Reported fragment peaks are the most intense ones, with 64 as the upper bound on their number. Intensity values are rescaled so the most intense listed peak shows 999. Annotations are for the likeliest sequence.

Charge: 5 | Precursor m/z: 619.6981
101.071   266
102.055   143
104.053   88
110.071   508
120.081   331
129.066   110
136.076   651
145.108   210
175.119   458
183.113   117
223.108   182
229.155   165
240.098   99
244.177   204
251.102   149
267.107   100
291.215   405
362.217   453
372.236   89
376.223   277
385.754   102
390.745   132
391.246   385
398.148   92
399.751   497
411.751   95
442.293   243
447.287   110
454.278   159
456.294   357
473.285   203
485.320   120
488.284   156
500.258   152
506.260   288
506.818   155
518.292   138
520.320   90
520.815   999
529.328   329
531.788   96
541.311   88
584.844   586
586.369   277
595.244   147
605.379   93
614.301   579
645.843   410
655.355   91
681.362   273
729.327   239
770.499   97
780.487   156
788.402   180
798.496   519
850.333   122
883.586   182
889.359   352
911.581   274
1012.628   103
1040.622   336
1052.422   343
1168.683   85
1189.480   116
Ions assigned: {"y1 +R": 175.119, "y4 +STH": 500.258, "y5 +N": 614.301, "y6 +N[Deamidated]": 729.327, "y7 +C[Carbamidomethyl]": 889.359, "y8 +Y": 1052.422, "y9 +H": 1189.480, "y9^2+": 595.244, "y13^2+": 850.333, "b6": 798.496, "b6^2+": 399.751, "b7 +I": 911.581, "b7^2+": 456.294, "b8 +E": 1040.622, "b8^2+": 520.815, "b9 +Q": 1168.683, "b9^2+": 584.844, "b6-H2O": 780.487, "b6-H2O^2+": 390.745, "b7-H2O^2+": 447.287, "a6": 770.499, "a7": 883.586, "a8": 1012.628, "int SY-CO": 223.108, "int SY": 251.102, "int EH": 267.107, "int MEH": 398.148, "int RPIS": 454.278, "Q immonium": 101.071, "E immonium": 102.055, "M immonium": 104.053, "H immonium": 110.071, "Y immonium": 136.076, "cleaved tag": 145.108}
Peptide: [iTRAQ4plex]-IRPISSIEQVQSYMEHYC[Carbamidomethyl]N[Deamidated]NSTHR
Confidence: probable
Alternatives: [iTRAQ4plex]-IRPISSIEQVQSYMEHYC[Carbamidomethyl]NN[Deamidated]STHR [unlikely]
Mods: an iTRAQ 4-plex tag on the N-terminus, carbamidomethylation on C18 and deamidation on N19 | Chemical formula: C128[13C]3H204N39[15N]O43S2 | Error: +0.7 ppm | Bond coverage: 12 of 23 | Protein: Sperm acrosome-associated protein 9 (Spaca9, Q7TPM5) | Organism: Mus musculus

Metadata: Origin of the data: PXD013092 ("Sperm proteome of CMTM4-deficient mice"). Species sampled: Mus musculus. Sample conditions: material: sperm; itraq mix: Cmtm4 knockout and wild type. Proteolytic enzyme: trypsin. Measurements were performed with Q Exactive as the instrument.